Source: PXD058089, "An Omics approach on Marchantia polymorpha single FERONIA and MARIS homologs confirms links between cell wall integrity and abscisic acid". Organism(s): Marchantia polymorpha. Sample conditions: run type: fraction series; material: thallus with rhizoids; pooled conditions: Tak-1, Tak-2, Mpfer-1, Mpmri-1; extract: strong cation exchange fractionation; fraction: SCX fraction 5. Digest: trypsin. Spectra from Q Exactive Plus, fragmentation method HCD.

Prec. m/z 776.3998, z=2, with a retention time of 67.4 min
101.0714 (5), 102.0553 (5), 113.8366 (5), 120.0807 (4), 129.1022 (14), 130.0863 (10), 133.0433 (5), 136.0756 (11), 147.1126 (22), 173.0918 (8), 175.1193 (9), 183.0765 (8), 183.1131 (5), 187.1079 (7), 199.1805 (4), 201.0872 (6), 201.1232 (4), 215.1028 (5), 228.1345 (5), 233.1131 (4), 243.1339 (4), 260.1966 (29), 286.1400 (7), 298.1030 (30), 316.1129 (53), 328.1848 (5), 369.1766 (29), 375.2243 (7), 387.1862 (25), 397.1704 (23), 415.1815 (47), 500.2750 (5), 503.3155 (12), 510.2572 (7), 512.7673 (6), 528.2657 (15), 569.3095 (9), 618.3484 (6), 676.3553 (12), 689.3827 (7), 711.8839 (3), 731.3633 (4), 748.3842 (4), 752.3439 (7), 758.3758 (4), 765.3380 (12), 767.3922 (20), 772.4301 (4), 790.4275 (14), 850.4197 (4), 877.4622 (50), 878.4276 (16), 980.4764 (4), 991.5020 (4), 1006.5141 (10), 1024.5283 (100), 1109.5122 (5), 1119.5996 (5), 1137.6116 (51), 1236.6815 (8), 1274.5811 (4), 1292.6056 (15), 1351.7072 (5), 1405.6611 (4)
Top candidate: EADVIFSTADKDLK (very high, 99%)
Modified residues: none; Calculated mass: 1550.7828 Da; Explained intensity: 80%; From protein: Uncharacterized protein (AXG93_2381s1380, A0A176VQ56); Taxon: Marchantia polymorpha; Observed mass: 1550.785 Da
Fragment annotation: 102.0553 [a1+] | 120.0807 [immonium F] | 129.1022 [y1-H2O+] | 130.0863 [y1-NH3+] | 147.1126 [y1+] | 173.0918 [a2+] | 183.0765 [b2-H2O+] | 187.1079 [int. DV-CO] | 201.0872 [b2+] | 215.1028 [int. DV] | 260.1966 [y2+] | 286.1400 [int. ADV] | 298.1030 [b3-H2O+] | 316.1129 [b3+] | 328.1848 [int. DVI] | 375.2243 [y3+] | 387.1862 [a4+] | 397.1704 [b4-H2O+] | 415.1815 [b4+] | 503.3155 [y4+] | 510.2572 [b5-H2O+] | 512.7673 [y9++] | 528.2657 [b5+] | 569.3095 [y10++] | 618.3484 [y5+] | 676.3553 [y12++] | 689.3827 [y6+] | 767.3922 [precursor-H2O++] | 790.4275 [y7+] | 877.4622 [y8+] | 1006.5141 [y9-H2O+] | 1024.5283 [y9+] | 1119.5996 [y10-H2O+] | 1137.6116 [y10+] | 1236.6815 [y11+] | 1274.5811 [b12-H2O+] | 1292.6056 [b12+] | 1351.7072 [y12+]